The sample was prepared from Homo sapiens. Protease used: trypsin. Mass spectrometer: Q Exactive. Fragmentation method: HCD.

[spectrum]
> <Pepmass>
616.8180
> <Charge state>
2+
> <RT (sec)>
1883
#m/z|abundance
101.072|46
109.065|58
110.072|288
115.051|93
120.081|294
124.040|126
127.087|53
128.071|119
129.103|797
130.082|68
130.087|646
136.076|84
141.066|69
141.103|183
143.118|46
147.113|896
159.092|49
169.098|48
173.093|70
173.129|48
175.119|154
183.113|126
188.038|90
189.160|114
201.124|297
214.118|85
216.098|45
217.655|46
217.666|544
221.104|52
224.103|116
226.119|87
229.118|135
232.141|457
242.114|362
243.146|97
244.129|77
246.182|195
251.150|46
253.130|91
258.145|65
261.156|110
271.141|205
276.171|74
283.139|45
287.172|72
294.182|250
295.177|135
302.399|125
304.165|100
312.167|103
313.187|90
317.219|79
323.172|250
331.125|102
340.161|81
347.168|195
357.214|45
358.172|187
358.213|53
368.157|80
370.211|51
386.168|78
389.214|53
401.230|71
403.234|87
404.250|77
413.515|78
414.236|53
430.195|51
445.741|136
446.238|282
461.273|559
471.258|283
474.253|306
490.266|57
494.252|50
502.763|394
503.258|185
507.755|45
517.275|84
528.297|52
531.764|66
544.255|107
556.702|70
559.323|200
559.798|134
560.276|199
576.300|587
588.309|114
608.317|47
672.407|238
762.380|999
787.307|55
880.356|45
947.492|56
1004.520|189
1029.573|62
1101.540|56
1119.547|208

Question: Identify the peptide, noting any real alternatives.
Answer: IDK(gg)WDGSAVK - firm, 99%

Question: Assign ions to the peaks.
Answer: {"y7": 762.380, "y1": 147.113, "y1-H2O": 129.103, "y1-NH3": 130.087, "y6": 576.300, "y5": 461.273, "y8 2+": 502.763, "a2": 201.124, "b3": 471.258, "y9": 1119.547, "y9 2+": 560.276, "y2": 246.182, "y8": 1004.520, "b2": 229.118, "internal-DK(gg)W": 544.255, "internal-DGSA": 331.125, "y3": 317.219, "y4": 404.250, "internal-SAV": 258.145, "y9-H2O": 1101.540, "y8-NH3 2+": 494.252, "imm W": 159.092, "internal-GSA": 216.098}

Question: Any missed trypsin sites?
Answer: None were missed.

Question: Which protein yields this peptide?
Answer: Signal peptidase complex subunit 2 (SPCS2, Q15005), residues 48 to 57.